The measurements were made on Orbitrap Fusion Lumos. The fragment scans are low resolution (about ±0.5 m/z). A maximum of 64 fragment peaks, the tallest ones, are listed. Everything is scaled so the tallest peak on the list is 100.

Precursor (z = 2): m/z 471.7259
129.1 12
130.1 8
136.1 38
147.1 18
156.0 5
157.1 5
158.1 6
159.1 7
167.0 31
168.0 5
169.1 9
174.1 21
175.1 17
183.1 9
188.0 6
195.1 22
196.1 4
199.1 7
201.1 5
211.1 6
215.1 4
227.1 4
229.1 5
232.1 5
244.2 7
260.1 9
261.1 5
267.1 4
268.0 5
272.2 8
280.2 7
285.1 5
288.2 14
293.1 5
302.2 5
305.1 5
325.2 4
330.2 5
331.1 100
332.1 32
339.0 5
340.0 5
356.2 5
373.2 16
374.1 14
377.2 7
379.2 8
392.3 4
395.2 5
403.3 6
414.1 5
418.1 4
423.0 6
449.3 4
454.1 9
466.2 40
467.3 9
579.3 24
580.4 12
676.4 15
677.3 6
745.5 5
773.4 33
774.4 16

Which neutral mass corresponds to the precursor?
Computed: 941.437 Da. Method: (m/z − 1.00728) × 2.

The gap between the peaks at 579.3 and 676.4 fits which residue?
Observed 97.1, residue mass 97.1, matched to proline (P).

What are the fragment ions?
157.1 is y1-H2O | 158.1 is y1-NH3 | 169.1 is b2-H3PO4 | 175.1 is y1 | 215.1 is y2-NH3 | 232.1 is y2 | 267.1 is b2 | 373.2 is y7-H3PO4(2+) | 379.2 is y3 or b4-H3PO4 | 466.2 is y4 | 467.3 is y4 M+1 | 579.3 is y5 | 580.4 is y5 M+1 | 676.4 is y6 | 677.3 is y6 M+1 | 745.5 is y7-H3PO4

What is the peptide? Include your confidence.
VS(+79.97)PLSFGR
Confidence: almost certain, 99%
Alternative assignments: none in contention

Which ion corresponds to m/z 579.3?
Peak at m/z 579.3, assigned y5: the last 5 residues (LSFGR), charge 1+.

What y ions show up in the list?
y1, y2, y4, y5 and y6.

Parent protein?
Caveolae-associated protein 2 (Cavin2, Q63918), residues 292 to 299.